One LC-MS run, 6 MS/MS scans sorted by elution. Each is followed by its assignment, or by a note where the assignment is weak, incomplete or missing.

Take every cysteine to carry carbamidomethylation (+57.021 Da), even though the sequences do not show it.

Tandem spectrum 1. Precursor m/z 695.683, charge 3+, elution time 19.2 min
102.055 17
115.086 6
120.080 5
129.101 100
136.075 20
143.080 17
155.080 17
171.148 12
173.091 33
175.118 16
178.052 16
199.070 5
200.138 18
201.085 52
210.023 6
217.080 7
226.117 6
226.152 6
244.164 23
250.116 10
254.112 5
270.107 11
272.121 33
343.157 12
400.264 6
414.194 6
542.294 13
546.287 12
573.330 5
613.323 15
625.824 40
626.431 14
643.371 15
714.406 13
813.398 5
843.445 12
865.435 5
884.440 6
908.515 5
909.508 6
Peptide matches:
1. AEAAAKAEAAADTAEAAEAKPK [99%]
Fragment assignments:
102.055: E immonium
129.101: y1-H2O
173.091: a2
201.085: b2
226.152: y2-H2O
244.164: y2
254.112: b3-H2O
272.121: b3
343.157: b4
414.194: b5
542.294: b6
613.323: b7
643.371: y6
714.406: y7
813.398: b9
843.445: y8
884.440: b10

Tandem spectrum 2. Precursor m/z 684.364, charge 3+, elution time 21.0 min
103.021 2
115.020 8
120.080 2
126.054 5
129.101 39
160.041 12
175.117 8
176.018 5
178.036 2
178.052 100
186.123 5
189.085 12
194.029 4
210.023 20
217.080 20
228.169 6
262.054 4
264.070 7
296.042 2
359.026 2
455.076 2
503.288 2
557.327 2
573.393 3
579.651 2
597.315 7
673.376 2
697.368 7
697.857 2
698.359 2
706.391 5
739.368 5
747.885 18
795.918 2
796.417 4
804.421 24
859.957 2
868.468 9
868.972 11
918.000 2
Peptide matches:
1. SEVKLTAETRTEFGKGAAR [90%]
Fragment assignments:
120.080: F immonium
175.117: y1
189.085: a2
217.080: b2
557.327: b5
597.315: y11^2
706.391: y7
739.368: y14-NH3^2
747.885: y14^2
795.918: y15-NH3^2
804.421: y15^2
859.957: y16-NH3^2
868.468: y16^2
868.972: y16^2 13C
918.000: y17^2

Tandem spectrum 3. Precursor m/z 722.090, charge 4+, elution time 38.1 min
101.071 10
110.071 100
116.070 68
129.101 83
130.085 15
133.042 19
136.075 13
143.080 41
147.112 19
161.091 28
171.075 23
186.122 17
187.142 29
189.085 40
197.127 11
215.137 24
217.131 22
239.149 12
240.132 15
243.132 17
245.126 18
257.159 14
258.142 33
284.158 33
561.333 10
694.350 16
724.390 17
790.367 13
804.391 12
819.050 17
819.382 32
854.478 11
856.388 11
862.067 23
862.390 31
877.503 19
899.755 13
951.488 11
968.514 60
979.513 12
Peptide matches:
1. STIESGTIRAEVCSECHPFYTGKQK [90%]
Fragment assignments:
101.071: Q immonium
110.071: H immonium
129.101: y1-H2O
130.085: y1-NH3
133.042: C(cam) immonium
136.075: Y immonium
147.112: y1
161.091: a2
171.075: b2-H2O
186.122: int(GK)
187.142: int(TI-CO)
189.085: b2
197.127: int(TI-H2O)
215.137: int(TI)
217.131: int(PF-CO)
243.132: int(IE)
245.126: int(PF)
257.159: y2-H2O
258.142: y2-NH3
284.158: b3-H2O
561.333: y5
694.350: int(PFYTGK)
724.390: y6
819.050: y21^3
819.382: y21^3 13C
862.067: y22^3
899.755: y23^3
951.488: y8-NH3
968.514: y8

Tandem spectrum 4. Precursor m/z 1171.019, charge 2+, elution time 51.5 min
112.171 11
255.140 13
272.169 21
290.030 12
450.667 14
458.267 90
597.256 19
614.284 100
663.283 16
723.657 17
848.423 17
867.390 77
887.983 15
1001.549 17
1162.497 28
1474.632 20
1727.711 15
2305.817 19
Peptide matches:
1. RGGEVDYVPGDDVDYMDVSPR [60%]
2. something unlisted [40%]
Fragment assignments:
255.140: y2-NH3
272.169: y2
458.267: y4
597.256: b6-NH3
614.284: b6
867.390: y7
1162.497: p-NH3^2
1474.632: b14

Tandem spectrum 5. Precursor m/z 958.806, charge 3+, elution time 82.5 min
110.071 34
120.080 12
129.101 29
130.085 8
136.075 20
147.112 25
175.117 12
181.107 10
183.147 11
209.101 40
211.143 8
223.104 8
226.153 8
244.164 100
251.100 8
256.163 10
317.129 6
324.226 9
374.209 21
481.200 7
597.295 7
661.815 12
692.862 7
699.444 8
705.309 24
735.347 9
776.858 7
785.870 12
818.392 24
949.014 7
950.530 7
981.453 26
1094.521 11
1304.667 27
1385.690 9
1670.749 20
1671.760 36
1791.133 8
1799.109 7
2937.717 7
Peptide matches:
1. HAVVIDRETGDEFTPLLYLSEDQAR [90%]
Fragment assignments:
110.071: H immonium
120.080: F immonium
136.075: Y immonium
175.117: y1
181.107: a2
183.147: int(PL-CO)
209.101: b2
211.143: int(PL)
324.226: int(PLL)
374.209: y3
597.295: b11^2
661.815: b12^2
705.309: y6
735.347: b13^2
776.858: b14-H2O^2
785.870: b14^2
818.392: y7
981.453: y8
1304.667: y11

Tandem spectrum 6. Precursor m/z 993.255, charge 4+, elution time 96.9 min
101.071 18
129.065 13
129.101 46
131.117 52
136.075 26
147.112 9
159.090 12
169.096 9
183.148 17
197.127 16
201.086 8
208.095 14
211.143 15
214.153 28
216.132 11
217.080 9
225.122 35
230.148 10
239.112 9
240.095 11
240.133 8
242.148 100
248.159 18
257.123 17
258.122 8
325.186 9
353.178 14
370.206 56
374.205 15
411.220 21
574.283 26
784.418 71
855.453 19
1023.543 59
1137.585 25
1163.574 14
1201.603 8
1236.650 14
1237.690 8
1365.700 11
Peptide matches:
1. IQQITDTAEATKAWAELNEYISKEVNPAAPIYYTK [90%]
Fragment assignments:
101.071: Q immonium
129.101: y1-H2O
136.075: Y immonium
147.112: y1
159.090: W immonium
169.096: int(PA)
183.148: int(PI-CO)
201.086: int(AE)
211.143: int(PI)
214.153: a2
216.132: int(SK)
217.080: int(TD)
225.122: b2-NH3
230.148: y2-H2O
240.133: int(PAA)
242.148: b2
248.159: y2
257.123: int(QQ)
258.122: int(AW)
353.178: b3-NH3
370.206: b3
374.205: int(PIY)
411.220: y3
574.283: y4
784.418: y6
855.453: y7
1023.543: y9
1137.585: y10
1236.650: y11
1365.700: y12

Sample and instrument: Sampled organism(s): Streptomyces coelicolor A3(2). The study tests whether the antibiotic-responsive transcription factor WblC (WhiB7) changes the protein composition of ribosomes during tetracycline stress in Streptomyces coelicolor. 70S ribosome fractions from untreated wild type, tetracycline-treated wild type and tetracycline-treated ΔwblC cells were compared by label-free quantitative proteomics. The sample: strain: A3(2); material: 70S ribosome fraction; genotype: wild type; treatment: untreated. Proteins were digested with trypsin. Spectra were acquired by HCD fragmentation; the instrument was Q Exactive.